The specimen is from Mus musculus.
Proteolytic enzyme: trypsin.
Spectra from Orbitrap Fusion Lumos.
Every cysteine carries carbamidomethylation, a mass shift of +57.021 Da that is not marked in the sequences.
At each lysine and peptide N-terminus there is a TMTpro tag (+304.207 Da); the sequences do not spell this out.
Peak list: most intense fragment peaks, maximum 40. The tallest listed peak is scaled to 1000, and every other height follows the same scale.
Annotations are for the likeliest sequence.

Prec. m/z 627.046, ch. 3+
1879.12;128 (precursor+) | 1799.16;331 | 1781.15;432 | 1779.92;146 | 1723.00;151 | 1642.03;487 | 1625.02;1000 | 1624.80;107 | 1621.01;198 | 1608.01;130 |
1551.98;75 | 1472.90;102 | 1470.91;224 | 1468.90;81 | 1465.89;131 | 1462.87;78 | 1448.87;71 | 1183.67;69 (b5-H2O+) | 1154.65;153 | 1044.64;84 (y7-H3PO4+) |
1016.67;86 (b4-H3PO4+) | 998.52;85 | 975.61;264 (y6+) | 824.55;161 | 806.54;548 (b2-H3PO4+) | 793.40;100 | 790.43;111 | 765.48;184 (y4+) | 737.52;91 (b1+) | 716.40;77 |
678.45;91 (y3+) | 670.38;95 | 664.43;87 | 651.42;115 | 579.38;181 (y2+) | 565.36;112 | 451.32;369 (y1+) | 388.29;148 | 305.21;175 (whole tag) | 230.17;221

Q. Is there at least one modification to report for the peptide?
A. Yes, it is modified: phosphorylation on S2.

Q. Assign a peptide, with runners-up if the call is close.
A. KS[+79.9663]PLSVQK
Estimated probability: 99%